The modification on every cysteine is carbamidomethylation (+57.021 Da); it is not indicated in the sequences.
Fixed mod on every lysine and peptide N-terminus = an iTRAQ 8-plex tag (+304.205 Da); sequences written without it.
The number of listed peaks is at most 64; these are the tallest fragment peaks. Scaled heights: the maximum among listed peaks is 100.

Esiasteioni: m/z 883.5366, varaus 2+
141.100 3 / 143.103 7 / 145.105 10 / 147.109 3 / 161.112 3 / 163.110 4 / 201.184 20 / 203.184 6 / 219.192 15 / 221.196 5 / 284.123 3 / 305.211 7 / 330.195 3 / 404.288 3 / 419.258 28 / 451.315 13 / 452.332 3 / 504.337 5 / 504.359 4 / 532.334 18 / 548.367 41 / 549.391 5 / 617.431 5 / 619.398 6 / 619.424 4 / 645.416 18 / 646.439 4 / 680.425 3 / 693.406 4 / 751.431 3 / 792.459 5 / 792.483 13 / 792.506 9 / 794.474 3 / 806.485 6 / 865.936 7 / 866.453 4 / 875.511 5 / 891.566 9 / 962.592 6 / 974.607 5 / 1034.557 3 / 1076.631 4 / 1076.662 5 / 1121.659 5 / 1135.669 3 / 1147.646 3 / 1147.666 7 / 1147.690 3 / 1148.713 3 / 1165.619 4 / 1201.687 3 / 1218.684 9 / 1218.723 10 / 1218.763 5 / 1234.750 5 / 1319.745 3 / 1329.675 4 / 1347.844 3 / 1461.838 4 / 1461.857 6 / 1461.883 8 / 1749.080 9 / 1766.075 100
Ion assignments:
cleaved tag 305.211
b1 419.258
y1 451.315
a2 504.337
b2 532.334
y2 548.367
a3 617.431
y3 619.398
b3 645.416
b4 792.483
y6 875.511
b5 891.566
b6 962.592
y7 974.607
b7 1076.631
y8 1121.659
b8 1147.666
b9-NH3 1201.687
b9 1218.723
y9 1234.750
y10 1347.844
parent 1766.075
Top hit: NLLFVANAAPK
How sure: 99%
Precursor error: -7.1 ppm | Bond coverage: 10 of 10 | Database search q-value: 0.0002

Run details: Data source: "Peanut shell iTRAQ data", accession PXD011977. Organism of origin: Arachis hypogaea. Experimental condition: run type: fraction series; material: shell; extract: high-pH reversed-phase peptide fraction; itraq channels: mixed treatment conditions. Digestion: trypsin. The spectra were recorded on TripleTOF 5600.